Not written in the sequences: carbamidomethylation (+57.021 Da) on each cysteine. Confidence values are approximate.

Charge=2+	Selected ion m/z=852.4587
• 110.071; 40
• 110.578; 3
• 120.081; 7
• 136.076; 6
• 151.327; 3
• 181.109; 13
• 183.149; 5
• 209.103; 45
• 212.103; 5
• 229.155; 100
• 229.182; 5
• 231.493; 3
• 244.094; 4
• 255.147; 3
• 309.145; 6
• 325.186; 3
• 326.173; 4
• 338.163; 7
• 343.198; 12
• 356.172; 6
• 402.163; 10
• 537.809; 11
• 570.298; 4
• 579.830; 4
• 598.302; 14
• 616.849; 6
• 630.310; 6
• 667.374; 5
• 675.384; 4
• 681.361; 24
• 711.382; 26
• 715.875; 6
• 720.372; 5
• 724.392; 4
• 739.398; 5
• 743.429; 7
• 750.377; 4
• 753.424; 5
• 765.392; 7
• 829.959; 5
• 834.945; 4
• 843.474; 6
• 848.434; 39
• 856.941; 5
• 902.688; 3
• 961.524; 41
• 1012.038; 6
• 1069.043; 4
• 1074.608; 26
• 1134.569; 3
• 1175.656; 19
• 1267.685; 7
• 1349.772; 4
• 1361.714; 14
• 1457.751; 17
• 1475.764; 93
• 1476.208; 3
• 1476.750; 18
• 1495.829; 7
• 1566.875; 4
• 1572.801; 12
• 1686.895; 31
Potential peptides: {"HAFEIIHLLTGENPL": "firm"}
Elemental formula: C79H122N20O22
Calculated mass: 1702.9043 Da
Explained intensity: 76%
Bonds covered: 12 of 14
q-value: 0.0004
Source protein: Small ribosomal subunit protein uS7 (RPS5, P46782)
Location: 95-109
Organism: Homo sapiens
Measured neutral mass: 1702.903 Da
Peptide ends: one end was not made by the enzyme
Marked peaks: imm(H) at 110.071; imm(F) at 120.081; a2 at 181.109; b2 at 209.103; int. NP at 212.103; y2 at 229.155; int. EN at 244.094; y3-H2O at 325.186; y3-NH3 at 326.173; b3-H2O at 338.163; y3 at 343.198; b3 at 356.172; int. TGEN at 402.163; b9++ at 537.809; b5 at 598.302; b11++ at 616.849; y6 at 630.310; b12++ at 681.361; b6 at 711.382; y13-H2O++ at 739.398; b7 at 848.434; b8 at 961.524; b9 at 1074.608; b10 at 1175.656; b12 at 1361.714; b13-H2O at 1457.751; b13 at 1475.764; y13 at 1495.829; b14 at 1572.801

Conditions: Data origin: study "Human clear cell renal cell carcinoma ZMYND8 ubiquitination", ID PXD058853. Organism(s): Homo sapiens. Experimental condition: strain: HEK293T; material: cell lysate immunoprecipitate; genotype: overexpression of tagged ZMYND8, ubiquitin and SPOP. Proteins were cut into peptides with trypsin. Mass spectrometer used: LTQ Orbitrap Elite. Charge deconvolution was applied to those fragments whose charge was readable.